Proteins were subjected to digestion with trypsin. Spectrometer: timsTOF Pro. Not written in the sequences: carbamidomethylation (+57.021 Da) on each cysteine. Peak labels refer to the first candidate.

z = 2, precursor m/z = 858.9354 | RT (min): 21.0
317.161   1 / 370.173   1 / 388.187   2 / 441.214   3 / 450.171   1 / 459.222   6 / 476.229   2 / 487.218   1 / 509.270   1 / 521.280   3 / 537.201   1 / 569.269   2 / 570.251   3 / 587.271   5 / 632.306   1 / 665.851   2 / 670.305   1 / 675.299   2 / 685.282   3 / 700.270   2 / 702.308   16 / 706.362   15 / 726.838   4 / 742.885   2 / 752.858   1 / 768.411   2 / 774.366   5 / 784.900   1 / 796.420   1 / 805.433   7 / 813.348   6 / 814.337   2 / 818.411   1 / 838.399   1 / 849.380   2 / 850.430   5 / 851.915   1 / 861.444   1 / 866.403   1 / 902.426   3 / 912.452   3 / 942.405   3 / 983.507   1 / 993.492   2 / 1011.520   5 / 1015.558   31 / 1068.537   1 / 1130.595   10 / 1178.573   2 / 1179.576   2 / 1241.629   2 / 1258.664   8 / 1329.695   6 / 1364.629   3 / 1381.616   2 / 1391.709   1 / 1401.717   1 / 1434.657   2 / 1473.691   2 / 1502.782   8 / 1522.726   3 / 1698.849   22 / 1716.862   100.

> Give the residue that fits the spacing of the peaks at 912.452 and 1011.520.
Taking the difference yields 99.068, in agreement with valine (V), residue mass 99.068.

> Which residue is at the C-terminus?
Lysine (K)

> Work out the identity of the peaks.
521.280 y4, 706.362 y6 +GQ, 805.433 y7 +V, 1015.558 y9 +PL, 1130.595 y10 +D, 1258.664 y11 +Q, 1329.695 y12 +A, 388.187 b4, 459.222 b5 +A, 702.308 b7 +QD, 912.452 b9 +PL, 1011.520 b10 +V, 1068.537 b11 +G, 632.306 y5-NH3, 1241.629 y11-NH3, 742.885 y14-NH3²⁺, 370.173 b4-H2O, 441.214 b5-H2O, 569.269 b6-H2O, 570.251 b6-NH3, 685.282 b7-NH3, 1178.573 b12-H2O, 1179.576 b12-NH3, 850.430 parent-NH3²⁺

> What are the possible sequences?
TNTAAQDPLVGQCITK
Confidence: 0.99